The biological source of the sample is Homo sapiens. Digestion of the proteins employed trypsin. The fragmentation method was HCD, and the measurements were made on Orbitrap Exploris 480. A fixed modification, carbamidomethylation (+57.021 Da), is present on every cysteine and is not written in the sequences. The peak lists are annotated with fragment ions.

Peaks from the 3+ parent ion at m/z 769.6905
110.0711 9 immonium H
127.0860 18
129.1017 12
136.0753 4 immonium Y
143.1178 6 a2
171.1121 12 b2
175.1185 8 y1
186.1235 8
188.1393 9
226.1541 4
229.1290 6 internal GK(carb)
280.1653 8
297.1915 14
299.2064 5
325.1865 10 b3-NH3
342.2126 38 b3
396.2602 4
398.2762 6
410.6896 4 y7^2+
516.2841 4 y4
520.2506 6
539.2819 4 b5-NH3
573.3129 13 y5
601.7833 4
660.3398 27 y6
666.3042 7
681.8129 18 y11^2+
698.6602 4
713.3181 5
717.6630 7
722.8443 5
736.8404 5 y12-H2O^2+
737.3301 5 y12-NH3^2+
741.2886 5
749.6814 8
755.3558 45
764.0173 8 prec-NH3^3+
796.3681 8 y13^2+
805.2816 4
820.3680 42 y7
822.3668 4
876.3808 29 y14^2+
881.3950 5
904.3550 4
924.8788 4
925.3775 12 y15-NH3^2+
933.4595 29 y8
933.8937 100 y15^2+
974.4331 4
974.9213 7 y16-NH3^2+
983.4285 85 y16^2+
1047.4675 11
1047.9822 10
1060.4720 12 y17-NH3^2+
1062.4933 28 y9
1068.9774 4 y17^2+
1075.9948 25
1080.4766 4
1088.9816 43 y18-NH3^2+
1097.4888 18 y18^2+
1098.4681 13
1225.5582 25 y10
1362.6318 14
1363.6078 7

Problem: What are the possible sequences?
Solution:
#1 IGK(carb)VDCTQHYELCSGNQVR [0.90]